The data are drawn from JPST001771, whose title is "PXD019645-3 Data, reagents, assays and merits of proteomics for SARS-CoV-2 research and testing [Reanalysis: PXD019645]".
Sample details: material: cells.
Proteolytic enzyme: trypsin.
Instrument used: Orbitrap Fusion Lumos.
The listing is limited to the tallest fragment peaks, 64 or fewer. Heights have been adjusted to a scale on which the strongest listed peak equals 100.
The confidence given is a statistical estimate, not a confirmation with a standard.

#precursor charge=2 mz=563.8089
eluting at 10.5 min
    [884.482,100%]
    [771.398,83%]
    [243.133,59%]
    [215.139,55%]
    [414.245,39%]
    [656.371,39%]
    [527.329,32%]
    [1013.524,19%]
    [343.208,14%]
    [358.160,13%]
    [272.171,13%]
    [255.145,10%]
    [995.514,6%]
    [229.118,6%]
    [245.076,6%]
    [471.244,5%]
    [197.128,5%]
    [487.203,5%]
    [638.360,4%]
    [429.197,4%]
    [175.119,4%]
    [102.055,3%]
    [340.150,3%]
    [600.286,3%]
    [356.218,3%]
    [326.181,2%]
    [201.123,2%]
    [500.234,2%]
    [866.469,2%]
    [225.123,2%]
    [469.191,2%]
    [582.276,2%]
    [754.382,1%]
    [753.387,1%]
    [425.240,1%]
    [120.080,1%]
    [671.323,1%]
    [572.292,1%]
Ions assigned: 102.06 (imm(E)), 175.12 (y1), 201.12 (ID-CO internal), 215.14 (a2), 225.12 (b2-H2O), 229.12 (ID internal), 243.13 (b2), 245.08 (DE internal), 255.15 (y2-NH3), 272.17 (y2), 326.18 (y3-NH3), 340.15 (EID-H2O internal), 343.21 (y3), 356.22 (b3), 358.16 (EID internal), 414.25 (y4), 429.20 (DEIA internal), 471.24 (b4), 487.20 (EIDE internal), 527.33 (y5), 572.29 (a5), 582.28 (b5-H2O), 600.29 (b5), 638.36 (y6-H2O), 656.37 (y6), 753.39 (y7-H2O), 771.40 (y7), 866.47 (y8-H2O), 884.48 (y8), 995.51 (y9-H2O), 1013.52 (y9)
Peptide candidates: {"LEIDEIAAPR": "very high, 99%"}
Modified residues: none | Elemental formula: C49H83N13O17 | Mass error: +0.2 ppm | Bond coverage: 9 of 9